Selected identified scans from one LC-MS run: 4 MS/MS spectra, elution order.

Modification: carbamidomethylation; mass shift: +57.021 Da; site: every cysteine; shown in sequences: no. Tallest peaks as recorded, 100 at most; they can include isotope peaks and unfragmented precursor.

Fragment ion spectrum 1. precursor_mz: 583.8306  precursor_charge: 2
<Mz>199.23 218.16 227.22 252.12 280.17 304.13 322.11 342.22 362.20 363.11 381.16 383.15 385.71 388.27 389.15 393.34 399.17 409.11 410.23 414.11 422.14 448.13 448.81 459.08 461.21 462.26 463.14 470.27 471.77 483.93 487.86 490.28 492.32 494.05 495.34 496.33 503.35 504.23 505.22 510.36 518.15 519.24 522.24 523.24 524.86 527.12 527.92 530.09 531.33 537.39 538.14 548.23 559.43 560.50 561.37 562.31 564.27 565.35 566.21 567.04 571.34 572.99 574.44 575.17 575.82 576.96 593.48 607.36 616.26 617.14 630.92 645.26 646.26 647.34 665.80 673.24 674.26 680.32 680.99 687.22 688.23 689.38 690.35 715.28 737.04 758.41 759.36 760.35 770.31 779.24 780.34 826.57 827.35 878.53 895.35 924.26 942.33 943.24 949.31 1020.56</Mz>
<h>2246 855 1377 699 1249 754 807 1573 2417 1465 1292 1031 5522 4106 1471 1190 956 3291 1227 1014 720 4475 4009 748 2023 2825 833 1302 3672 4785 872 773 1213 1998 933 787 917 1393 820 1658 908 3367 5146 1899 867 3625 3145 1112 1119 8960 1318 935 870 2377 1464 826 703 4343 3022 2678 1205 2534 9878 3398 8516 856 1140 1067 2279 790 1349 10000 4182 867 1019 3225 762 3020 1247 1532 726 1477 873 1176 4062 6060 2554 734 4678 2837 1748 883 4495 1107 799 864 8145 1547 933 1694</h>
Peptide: ISAHIAADVAAK
Chance of being right: 99%
Interpreted peaks: y7 (645.26); y6 (574.44); y8 (758.41); b5 (522.24); y10++ (483.93); y9++ (448.13); y7 isotope (646.26); y4 (388.27); precursor-H2O++ (575.17); b4 (409.11); b8 (779.24); y8 isotope (759.36); b5 isotope (523.24); b8 isotope (780.34); b11 (1020.56); y4 isotope (389.15); b5-H2O (504.23); a4 (381.16); b4 isotope (410.23); b6 (593.48); b9 (878.53); y5 (503.35); y2 (218.16); y9 (895.35)

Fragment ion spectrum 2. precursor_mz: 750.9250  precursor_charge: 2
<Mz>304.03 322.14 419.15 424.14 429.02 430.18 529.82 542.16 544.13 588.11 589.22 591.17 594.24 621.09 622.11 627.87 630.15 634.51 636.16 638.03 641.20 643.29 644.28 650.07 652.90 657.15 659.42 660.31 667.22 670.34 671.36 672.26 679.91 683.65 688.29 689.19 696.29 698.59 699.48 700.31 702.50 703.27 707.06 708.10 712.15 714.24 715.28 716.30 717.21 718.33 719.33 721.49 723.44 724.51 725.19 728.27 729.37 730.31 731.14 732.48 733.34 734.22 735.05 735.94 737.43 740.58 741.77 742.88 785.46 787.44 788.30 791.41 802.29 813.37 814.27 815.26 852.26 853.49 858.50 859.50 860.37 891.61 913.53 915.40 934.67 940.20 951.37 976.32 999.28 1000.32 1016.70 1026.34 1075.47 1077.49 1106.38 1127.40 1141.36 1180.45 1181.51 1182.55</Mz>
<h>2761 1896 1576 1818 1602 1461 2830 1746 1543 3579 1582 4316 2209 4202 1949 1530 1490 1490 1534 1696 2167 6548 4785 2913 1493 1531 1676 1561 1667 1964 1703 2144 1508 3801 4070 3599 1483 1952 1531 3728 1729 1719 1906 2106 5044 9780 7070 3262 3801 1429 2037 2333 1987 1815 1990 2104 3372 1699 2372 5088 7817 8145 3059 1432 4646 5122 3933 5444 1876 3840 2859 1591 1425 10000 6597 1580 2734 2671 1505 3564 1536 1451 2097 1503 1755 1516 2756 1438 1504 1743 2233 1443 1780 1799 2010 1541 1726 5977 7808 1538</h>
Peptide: FLLQSVVAPEGAAAK
Chance of being right: 99%
Interpreted peaks: y9 (813.37); y8 (714.24); y9 isotope (814.27); y7 (643.29); b6 (688.29); b7 (787.44); b6-H2O (670.34); y7++ (322.14); y12 (1127.40); b8 (858.50); y8-H2O (696.29)

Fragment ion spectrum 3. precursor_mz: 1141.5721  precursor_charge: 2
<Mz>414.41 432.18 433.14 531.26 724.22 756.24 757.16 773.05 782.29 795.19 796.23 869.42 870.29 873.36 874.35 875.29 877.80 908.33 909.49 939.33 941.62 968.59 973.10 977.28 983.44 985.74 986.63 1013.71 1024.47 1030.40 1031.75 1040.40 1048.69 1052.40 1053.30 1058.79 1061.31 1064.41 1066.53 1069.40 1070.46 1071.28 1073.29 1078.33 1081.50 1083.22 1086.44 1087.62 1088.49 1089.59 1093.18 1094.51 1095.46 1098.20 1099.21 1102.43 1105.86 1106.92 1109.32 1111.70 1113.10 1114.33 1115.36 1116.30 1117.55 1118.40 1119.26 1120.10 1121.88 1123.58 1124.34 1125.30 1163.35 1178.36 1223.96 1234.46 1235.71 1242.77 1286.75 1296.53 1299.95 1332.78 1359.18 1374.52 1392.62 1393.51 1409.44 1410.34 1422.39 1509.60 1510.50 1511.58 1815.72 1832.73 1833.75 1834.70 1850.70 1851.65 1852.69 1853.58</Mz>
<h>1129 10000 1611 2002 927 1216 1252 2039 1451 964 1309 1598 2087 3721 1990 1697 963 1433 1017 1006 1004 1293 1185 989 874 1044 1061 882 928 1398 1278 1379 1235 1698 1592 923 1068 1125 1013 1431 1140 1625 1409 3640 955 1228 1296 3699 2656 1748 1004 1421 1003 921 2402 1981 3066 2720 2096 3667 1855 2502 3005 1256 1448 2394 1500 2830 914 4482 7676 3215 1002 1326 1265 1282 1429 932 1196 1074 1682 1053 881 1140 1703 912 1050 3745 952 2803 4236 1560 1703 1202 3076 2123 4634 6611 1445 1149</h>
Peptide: LDTESNISSTFTINDIVPSTK
Chance of being right: 99%
Interpreted peaks: y4 (432.18); b17 (1850.70); y8 (873.36); y10 (1087.62); b17-NH3 (1833.75); y14 (1509.60); y10 isotope (1088.49); b17-NH3 isotope (1834.70); y5 (531.26); y8 isotope (874.35); b13-NH3 (1392.62); y4 isotope (433.14); b10-H2O (1030.40); b11-NH3 (1178.36); y11 (1234.46); b7-NH3 (756.24); b17-H2O (1832.73); b12 (1296.53); y9 (986.63); b13 (1409.44); b13-NH3 isotope (1393.51)

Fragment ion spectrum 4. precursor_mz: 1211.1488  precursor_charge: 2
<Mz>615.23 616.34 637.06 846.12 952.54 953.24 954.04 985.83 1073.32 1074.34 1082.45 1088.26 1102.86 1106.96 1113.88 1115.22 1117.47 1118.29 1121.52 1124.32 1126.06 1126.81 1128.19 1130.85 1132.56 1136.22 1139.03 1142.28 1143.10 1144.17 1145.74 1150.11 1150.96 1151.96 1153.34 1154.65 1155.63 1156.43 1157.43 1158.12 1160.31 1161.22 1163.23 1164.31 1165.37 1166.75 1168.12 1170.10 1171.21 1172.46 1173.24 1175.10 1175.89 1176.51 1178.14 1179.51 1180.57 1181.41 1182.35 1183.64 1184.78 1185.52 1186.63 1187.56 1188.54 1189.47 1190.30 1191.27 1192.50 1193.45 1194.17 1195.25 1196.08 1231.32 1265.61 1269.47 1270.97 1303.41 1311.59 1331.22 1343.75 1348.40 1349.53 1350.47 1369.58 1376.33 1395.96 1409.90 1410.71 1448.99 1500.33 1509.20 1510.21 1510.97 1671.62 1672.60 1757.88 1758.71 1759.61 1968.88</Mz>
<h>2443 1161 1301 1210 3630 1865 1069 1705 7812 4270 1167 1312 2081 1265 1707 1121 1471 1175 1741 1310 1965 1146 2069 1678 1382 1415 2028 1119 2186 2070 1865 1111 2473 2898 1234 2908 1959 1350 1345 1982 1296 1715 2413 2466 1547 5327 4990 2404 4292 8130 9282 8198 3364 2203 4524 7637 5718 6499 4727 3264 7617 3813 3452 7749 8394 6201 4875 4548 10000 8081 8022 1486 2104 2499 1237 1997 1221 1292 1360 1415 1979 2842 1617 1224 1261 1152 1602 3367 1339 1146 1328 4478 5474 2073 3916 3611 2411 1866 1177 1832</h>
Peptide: IPLEPSLPLSAMVPEWELPFR
Chance of being right: 90%
Interpreted peaks: y9 (1172.46); y8 (1073.32); y8 isotope (1074.34); y14 (1671.62); y14 isotope (1672.60); y20++ (1154.65); b13 (1348.40); y17 (1968.88); b13 isotope (1349.53); b6 (637.06); y10 (1303.41)

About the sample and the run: The enzyme used for digestion was trypsin. The fragmentation method was CID. Fragment m/z values are accurate only to about 0.5.